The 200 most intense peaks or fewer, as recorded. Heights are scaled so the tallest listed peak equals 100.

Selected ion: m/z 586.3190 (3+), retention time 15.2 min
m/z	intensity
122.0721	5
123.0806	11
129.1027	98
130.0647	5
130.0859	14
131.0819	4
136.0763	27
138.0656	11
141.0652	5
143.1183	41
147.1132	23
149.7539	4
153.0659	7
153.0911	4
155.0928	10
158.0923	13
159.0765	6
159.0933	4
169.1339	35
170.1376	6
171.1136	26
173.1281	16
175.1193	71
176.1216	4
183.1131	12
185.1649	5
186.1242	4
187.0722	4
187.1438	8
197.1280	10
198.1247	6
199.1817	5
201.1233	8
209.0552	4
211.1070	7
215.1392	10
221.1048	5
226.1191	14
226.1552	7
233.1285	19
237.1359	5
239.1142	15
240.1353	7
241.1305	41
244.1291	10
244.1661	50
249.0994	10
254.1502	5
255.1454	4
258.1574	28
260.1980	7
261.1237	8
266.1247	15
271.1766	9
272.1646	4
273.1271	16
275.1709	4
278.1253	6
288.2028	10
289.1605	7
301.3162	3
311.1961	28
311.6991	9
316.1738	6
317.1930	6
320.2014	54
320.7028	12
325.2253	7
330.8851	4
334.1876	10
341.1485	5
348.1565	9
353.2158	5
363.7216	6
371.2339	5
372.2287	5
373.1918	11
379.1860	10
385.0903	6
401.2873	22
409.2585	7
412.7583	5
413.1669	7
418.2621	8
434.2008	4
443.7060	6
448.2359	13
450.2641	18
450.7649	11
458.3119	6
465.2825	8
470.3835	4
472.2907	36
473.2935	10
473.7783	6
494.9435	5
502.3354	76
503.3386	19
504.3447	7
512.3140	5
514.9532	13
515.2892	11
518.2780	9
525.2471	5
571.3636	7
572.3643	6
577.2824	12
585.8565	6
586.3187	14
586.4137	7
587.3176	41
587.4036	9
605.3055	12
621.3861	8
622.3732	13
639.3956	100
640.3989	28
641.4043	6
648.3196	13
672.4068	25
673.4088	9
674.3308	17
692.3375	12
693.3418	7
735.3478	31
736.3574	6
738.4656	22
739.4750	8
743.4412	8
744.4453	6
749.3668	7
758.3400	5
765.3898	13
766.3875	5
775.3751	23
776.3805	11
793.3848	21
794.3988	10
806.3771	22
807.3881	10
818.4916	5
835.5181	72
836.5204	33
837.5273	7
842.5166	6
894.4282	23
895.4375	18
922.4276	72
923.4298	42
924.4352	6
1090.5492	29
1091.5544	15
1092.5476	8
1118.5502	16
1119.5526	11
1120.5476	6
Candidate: TRPYSSTEPVHTLIR
Assignment confidence: 99%
Mods: none
Elemental formula: C77H125N23O24
Matched intensity: 56%
Source protein: Bifunctional NAD(P)H-hydrate repair enzyme (nnr, A0A0K2GIS6)
Species: Nitrospira moscoviensis
Observed mass: 1755.935 Da
Interpreted peaks: 136.0763 immonium Y, 158.0923 y1-NH3, 169.1339 internal PV-CO, 170.1376 internal PV-CO M+1, 175.1193 y1, 176.1216 y1 M+1, 187.1438 internal TL-CO, 197.1280 internal PV, 215.1392 internal TL, 221.1048 internal HT-H2O, 233.1285 internal PY-CO, 237.1359 internal VH, 239.1142 internal HT, 241.1305 b2-NH3, 258.1574 b2, 261.1237 internal PY, 271.1766 y2-NH3, 288.2028 y2, 311.1961 y5-H2O(2+), 311.6991 y5-H2O(2+) M+1, 320.2014 y5(2+), 320.7028 y5(2+) M+1, 334.1876 internal PVH, 348.1565 internal PYS, 401.2873 y3, 409.2585 y7-H2O(2+), 418.2621 y7(2+), 465.2825 internal HTLI, 473.7783 y8-H2O(2+), 502.3354 y4, 503.3386 y4 M+1, 504.3447 y4 M+2, 518.2780 b4, 586.3187 prec(3+), 605.3055 b5, 621.3861 y5-H2O, 622.3732 y5-NH3, 639.3956 y5, 640.3989 y5 M+1, 641.4043 y5 M+2, 674.3308 b6-H2O, 692.3375 b6, 693.3418 b6 M+1, 738.4656 y6, 739.4750 y6 M+1, 765.3898 a7, 766.3875 a7 M+1, 775.3751 b7-H2O, 776.3805 b7-H2O M+1, 793.3848 b7, 818.4916 y7-NH3, 835.5181 y7, 836.5204 y7 M+1, 837.5273 y7 M+2, 894.4282 a8, 895.4375 a8 M+1, 922.4276 b8, 923.4298 b8 M+1, 924.4352 b8 M+2, 1090.5492 a10, 1091.5544 a10 M+1, 1118.5502 b10, 1119.5526 b10 M+1, 1120.5476 b10 M+2

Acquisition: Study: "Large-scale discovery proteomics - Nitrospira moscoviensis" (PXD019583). Material from Nitrospira moscoviensis was analysed. The sample: strain: M-1; genome: NZ_CP011801.1; material: cells; medium: NOB mineral salts medium with nitrite; setting: membrane bioreactor, steady state; extract: membrane protein fraction (DDM solubilised). The peptides come from proteins digested with trypsin. Instrument for these spectra: Q Exactive.